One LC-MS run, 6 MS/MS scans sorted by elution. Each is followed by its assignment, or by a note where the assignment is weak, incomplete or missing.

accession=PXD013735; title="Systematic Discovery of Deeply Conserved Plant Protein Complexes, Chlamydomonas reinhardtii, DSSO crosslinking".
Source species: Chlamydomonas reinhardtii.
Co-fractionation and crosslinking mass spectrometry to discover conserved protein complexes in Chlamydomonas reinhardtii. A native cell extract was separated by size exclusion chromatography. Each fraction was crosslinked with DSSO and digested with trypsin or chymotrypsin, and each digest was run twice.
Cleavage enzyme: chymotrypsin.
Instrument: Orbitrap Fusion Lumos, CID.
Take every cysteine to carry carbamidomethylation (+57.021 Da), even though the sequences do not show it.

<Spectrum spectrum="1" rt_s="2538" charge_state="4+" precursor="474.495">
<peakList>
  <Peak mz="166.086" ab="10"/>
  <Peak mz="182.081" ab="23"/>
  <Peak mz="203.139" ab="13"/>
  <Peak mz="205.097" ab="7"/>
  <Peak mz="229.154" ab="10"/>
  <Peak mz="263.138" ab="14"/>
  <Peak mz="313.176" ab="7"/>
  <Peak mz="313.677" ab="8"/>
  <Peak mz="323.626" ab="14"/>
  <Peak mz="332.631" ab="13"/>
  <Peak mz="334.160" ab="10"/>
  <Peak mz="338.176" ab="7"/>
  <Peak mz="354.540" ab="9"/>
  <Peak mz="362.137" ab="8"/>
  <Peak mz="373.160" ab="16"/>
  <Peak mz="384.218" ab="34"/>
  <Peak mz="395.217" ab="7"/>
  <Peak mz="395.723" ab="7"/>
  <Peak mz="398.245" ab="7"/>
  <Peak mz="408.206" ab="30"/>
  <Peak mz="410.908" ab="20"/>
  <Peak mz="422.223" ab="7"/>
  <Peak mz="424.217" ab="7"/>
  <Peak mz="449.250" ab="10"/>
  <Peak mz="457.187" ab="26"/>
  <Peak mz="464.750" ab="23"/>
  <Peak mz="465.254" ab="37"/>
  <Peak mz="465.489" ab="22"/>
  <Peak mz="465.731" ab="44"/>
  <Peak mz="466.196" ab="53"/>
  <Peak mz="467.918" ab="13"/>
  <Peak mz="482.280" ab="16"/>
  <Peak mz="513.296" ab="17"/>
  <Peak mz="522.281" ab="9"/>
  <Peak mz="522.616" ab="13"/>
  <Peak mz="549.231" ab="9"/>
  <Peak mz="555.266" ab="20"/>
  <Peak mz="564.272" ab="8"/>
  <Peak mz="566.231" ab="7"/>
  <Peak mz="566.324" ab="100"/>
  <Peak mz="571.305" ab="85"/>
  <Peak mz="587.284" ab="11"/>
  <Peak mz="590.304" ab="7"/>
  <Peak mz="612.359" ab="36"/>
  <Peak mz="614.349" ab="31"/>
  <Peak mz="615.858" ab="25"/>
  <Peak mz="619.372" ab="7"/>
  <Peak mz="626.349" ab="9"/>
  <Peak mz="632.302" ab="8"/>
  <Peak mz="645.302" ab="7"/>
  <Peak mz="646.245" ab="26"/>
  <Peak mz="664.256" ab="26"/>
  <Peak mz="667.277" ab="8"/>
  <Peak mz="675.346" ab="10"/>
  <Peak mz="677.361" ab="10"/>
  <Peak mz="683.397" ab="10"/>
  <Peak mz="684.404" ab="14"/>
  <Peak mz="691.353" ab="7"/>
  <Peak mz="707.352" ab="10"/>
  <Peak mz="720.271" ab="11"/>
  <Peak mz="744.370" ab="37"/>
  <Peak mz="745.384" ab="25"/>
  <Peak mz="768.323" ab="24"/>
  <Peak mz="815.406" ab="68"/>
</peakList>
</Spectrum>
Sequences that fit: {"FVRNHLPVPAVDTEHY isolated at M+1": "90%"}
Matched intensity: 37% | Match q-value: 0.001 | Order taken from the database: F1-L6, P7-V8, P9-A10, T13-H15
Fragment assignments:
  182.081 y1 +Y
  549.231 y4 +TEH
  664.256 y5 +D
  332.631 y5²⁺
  564.272 y10²⁺
  384.218 b6²⁺
  482.280 b8²⁺ +PV
  566.324 b10²⁺ +PA
  615.858 b11²⁺ +V
  410.908 b11³⁺
  449.250 b12³⁺ +D
  646.245 y5-H2O
  323.626 y5-H2O²⁺
  373.160 y6-H2O²⁺
  555.266 y10-H2O²⁺
  815.406 y14-H2O²⁺
  408.206 RNH internal

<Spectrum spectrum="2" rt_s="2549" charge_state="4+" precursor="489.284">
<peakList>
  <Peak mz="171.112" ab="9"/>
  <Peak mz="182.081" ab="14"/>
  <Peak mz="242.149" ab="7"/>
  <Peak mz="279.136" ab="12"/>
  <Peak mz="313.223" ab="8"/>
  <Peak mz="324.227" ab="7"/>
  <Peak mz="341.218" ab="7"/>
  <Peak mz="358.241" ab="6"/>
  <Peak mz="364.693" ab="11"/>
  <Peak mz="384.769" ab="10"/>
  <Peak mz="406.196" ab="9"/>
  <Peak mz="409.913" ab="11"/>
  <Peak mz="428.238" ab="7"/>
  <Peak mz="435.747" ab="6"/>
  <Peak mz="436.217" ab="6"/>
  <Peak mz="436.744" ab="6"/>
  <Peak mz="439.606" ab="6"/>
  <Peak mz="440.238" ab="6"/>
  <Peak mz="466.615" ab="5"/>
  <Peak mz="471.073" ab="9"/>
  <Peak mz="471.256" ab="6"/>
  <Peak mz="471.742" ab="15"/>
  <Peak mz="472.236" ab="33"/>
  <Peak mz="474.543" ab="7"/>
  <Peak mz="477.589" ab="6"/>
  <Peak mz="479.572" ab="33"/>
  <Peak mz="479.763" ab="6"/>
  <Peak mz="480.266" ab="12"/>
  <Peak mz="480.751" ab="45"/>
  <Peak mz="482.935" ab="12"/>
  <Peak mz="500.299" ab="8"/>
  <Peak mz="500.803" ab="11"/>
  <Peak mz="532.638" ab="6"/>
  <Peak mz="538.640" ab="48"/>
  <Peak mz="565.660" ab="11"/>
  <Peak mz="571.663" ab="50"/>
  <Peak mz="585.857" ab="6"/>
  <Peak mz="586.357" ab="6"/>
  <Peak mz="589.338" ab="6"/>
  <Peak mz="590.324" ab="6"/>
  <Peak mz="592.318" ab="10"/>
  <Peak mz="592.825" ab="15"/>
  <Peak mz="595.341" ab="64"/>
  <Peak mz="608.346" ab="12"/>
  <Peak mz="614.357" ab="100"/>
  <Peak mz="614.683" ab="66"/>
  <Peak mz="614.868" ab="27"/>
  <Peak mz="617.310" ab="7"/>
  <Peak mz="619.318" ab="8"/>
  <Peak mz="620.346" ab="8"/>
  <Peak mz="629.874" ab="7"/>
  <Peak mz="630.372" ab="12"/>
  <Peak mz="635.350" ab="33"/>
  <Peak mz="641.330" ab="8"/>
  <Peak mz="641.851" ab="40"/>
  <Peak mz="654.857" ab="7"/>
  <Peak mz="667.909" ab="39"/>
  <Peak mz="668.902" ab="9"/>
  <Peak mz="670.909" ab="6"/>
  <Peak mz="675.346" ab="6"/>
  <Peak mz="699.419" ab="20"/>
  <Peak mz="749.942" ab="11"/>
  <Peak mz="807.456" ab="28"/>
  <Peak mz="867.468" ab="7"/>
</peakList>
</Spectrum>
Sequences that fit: {"LGAVDTGLGGIAIAGRRGTAK": "90%"}
Matched intensity: 29% | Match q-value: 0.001 | Cleavage: one end was not made by the enzyme | Order taken from the database: L1-G2, G10-I11, A12-K21
Fragment assignments:
  500.803 y10²⁺
  585.857 y12²⁺ +GI
  409.913 y13³⁺ +G
  670.909 y14²⁺ +L
  699.419 y15²⁺ +G
  466.615 y15³⁺
  749.942 y16²⁺ +T
  500.299 y16³⁺
  807.456 y17²⁺ +D
  538.640 y17³⁺
  571.663 y18³⁺ +V
  595.341 y19³⁺ +A
  171.112 b2 +LG
  242.149 b3 +A
  341.218 b4 +V
  313.223 a4
  586.357 y12²⁺ M+1

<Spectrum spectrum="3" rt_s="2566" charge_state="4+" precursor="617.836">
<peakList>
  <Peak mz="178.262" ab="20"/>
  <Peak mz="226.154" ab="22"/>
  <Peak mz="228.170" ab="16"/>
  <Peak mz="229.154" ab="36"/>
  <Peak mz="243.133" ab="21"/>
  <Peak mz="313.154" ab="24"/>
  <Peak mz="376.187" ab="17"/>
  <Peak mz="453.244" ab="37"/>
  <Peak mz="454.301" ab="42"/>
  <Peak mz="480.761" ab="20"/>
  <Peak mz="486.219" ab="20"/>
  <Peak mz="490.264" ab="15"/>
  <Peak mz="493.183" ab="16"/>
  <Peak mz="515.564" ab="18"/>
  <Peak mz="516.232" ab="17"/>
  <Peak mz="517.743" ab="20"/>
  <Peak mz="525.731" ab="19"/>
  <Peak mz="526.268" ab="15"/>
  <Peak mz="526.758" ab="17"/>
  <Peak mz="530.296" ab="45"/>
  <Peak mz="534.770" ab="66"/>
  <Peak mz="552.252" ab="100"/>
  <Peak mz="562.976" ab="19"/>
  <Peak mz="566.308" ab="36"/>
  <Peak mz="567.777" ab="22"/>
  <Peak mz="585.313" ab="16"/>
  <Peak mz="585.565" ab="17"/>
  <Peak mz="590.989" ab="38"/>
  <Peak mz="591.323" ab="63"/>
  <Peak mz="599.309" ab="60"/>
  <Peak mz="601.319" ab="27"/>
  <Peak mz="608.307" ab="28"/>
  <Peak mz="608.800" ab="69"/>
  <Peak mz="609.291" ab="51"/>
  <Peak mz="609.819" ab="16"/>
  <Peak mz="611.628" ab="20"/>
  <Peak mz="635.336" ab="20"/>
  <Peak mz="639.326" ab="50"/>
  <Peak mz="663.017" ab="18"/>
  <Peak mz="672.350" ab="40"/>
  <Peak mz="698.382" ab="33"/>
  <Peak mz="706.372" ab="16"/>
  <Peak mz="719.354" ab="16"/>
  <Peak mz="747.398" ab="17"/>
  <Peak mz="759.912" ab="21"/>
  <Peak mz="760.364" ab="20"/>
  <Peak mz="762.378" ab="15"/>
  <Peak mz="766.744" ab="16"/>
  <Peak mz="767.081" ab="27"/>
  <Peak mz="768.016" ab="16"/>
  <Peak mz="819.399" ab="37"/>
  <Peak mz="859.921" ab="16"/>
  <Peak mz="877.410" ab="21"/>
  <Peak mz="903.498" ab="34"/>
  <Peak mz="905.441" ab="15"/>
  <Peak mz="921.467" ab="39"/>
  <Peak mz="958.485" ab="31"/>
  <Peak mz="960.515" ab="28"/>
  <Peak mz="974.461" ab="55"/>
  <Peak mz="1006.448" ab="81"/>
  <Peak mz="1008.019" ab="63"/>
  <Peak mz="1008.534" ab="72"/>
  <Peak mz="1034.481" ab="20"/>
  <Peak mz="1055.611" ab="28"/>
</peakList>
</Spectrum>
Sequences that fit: {"AVAKQAEGKAPRFYPADDVPKPL": "60%"}
Fragment assignments:
  229.154 y2 +PL
  454.301 y4 +PK
  590.989 y16³⁺
  766.744 y21³⁺
  698.382 b7
  958.485 b18²⁺
  639.326 b18³⁺
  1008.019 b19²⁺ +V
  672.350 b19³⁺
  747.398 b21³⁺ +PK
  591.323 y16³⁺ M+1
  767.081 y21³⁺ M+1

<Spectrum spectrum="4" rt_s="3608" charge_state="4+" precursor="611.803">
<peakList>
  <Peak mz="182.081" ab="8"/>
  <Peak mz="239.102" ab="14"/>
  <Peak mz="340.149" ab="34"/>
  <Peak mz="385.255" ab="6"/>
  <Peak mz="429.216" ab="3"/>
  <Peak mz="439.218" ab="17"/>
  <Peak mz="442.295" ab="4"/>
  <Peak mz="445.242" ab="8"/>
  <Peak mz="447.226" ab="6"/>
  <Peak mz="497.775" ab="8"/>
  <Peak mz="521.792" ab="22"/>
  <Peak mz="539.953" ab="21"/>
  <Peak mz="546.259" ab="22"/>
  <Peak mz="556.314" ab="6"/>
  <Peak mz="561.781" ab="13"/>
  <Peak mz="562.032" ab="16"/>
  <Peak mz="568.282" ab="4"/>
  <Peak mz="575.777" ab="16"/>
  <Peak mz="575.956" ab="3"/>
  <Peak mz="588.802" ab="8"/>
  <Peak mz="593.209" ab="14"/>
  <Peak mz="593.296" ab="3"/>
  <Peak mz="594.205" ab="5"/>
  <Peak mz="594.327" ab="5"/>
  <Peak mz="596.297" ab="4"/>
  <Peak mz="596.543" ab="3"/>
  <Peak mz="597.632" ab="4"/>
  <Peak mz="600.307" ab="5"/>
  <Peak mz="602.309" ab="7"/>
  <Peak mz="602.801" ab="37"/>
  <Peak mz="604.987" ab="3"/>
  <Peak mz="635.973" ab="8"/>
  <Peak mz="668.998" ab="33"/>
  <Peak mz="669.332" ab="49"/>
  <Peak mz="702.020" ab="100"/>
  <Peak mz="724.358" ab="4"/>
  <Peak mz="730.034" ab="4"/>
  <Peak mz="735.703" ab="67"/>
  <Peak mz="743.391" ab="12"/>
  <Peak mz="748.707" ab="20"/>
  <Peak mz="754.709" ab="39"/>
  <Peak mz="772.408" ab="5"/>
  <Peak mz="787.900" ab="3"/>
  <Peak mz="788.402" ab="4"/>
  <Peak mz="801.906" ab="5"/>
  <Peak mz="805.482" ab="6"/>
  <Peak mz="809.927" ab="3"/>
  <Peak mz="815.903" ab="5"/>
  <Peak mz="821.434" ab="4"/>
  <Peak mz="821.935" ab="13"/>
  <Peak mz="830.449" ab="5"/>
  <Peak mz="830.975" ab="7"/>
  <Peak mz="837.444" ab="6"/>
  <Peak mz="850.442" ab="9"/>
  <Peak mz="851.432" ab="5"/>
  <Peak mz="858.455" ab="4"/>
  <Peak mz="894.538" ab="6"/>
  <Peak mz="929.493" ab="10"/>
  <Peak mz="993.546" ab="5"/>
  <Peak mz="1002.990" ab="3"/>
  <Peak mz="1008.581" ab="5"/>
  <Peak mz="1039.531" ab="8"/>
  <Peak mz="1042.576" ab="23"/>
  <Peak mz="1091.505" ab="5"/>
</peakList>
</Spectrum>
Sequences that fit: {"RELKDM[Oxidation]FAEVGGVDRADVVTGY isolated at M+1": "90%"}
Matched intensity: 47% | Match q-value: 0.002 | Order taken from the database: R1-A16
Fragment assignments:
  182.081 y1 +Y
  239.102 y2 +G
  340.149 y3 +T
  439.218 y4 +V
  597.632 b16³⁺
  635.973 b17³⁺ +D
  1002.990 b18²⁺ +V
  668.998 b18³⁺
  702.020 b19³⁺ +V
  735.703 b20³⁺ +T
  754.709 b21³⁺ +G
  447.226 FAEV internal
  669.332 b18³⁺ M+1

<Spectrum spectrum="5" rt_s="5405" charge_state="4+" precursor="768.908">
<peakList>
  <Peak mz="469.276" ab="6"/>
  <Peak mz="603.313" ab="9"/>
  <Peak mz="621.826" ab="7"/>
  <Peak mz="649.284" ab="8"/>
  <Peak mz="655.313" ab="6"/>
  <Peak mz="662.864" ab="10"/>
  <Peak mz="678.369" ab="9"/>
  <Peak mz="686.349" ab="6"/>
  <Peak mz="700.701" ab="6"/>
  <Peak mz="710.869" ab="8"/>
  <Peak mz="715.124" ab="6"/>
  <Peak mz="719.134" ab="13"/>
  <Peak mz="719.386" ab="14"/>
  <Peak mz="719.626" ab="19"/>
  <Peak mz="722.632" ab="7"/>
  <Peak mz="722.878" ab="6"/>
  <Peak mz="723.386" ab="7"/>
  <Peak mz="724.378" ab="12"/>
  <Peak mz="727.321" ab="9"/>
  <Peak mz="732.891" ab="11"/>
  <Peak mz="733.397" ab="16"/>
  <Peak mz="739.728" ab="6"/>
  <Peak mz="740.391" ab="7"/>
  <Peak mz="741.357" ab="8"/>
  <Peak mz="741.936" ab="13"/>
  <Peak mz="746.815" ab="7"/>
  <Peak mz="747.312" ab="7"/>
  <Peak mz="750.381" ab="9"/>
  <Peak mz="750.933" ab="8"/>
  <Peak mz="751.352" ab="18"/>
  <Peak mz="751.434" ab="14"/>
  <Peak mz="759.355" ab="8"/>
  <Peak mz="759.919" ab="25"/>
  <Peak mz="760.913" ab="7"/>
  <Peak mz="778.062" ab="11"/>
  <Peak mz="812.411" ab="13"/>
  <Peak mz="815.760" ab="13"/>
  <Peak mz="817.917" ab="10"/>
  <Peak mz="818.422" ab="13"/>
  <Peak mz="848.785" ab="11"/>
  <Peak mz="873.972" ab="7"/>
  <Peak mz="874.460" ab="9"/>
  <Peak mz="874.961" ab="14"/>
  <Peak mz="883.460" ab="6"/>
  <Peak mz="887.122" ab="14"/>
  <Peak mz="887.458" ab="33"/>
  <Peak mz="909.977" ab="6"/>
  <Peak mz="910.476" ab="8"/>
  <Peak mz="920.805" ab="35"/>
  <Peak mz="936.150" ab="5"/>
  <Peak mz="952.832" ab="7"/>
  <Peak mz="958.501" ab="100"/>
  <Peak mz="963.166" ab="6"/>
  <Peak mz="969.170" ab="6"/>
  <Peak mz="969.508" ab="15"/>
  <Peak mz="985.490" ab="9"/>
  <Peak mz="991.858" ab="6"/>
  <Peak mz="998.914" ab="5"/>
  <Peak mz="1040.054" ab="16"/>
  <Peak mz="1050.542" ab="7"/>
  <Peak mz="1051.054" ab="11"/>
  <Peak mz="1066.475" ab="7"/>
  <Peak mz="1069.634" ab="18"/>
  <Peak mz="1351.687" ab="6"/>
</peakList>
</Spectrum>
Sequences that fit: {"VVITDVIDQN[Deamidated]RALVDFPEQERRVVNF": "25%", "VVITDVIDQNRALVDFPEQERRVVNF isolated at M+1": "25%", "VVITDVIDQ[Deamidated]NRALVDFPEQERRVVNF": "10%"}
Fragment assignments (best match):
  710.869 y11²⁺
  817.917 y13²⁺ +VD
  874.460 y14²⁺ +L
  909.977 y15²⁺ +A
  887.458 y22³⁺
  991.858 y25³⁺ +VIT
  760.913 b14-NH3²⁺
  818.422 y13²⁺ M+1
  874.961 y14²⁺ M+1
  910.476 y15²⁺ M+1

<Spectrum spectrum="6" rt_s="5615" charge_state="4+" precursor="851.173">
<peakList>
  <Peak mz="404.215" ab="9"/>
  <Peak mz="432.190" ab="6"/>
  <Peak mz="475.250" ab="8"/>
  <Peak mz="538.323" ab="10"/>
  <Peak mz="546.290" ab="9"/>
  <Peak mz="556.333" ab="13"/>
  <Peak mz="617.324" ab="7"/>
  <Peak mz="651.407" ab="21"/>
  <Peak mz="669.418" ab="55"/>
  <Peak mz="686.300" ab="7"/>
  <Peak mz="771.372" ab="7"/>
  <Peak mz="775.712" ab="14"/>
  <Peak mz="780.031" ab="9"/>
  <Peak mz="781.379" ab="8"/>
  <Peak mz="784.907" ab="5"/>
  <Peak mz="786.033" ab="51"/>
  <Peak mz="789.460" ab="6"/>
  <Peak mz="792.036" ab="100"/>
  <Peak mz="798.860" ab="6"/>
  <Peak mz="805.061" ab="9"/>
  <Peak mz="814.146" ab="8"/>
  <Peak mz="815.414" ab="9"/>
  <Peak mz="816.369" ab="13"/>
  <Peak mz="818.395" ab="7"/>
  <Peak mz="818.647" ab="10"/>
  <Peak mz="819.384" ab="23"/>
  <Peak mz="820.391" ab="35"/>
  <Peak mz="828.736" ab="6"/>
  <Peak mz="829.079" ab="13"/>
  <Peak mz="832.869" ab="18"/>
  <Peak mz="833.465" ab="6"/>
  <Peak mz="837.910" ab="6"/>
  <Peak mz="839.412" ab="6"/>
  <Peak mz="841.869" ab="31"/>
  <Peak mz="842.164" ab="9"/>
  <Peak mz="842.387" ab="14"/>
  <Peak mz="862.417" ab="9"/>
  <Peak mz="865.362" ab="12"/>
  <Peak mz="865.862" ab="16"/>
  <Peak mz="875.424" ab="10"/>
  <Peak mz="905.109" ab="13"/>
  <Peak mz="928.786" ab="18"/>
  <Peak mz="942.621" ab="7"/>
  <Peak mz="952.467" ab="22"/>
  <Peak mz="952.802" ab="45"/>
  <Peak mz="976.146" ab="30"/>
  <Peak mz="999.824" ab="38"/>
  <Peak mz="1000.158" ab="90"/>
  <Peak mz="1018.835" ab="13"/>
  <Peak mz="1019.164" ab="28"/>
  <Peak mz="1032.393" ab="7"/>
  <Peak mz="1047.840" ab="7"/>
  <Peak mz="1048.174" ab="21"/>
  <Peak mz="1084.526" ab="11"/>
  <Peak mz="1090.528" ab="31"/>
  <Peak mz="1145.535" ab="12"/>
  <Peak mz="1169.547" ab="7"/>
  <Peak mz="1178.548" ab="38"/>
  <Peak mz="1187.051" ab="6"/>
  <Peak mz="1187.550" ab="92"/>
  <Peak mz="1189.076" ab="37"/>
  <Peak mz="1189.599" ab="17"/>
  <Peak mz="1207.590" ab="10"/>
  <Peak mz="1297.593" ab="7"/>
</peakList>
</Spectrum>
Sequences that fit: {"ASAQEAGKAAVADATGAASSAAADARAAATGAAAAAGSQL isolated at M+1": "85%"}
Matched intensity: 34% | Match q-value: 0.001 | Order taken from the database: A1-A27, G31-A32
Fragment assignments:
  404.215 y4
  475.250 y5 +A
  546.290 y6 +A
  617.324 y7 +A
  781.379 b27³⁺
  805.061 b28³⁺ +A
  828.736 b29³⁺ +A
  862.417 b30³⁺ +T
  905.109 b32³⁺ +GA
  928.786 b33³⁺ +A
  952.467 b34³⁺ +A
  976.146 b35³⁺ +A
  999.824 b36³⁺ +A
  1018.835 b37³⁺ +G
  1047.840 b38³⁺ +S
  1090.528 b39³⁺ +Q
  952.802 b34³⁺ M+1
  1000.158 b36³⁺ M+1
  1019.164 b37³⁺ M+1
  1048.174 b38³⁺ M+1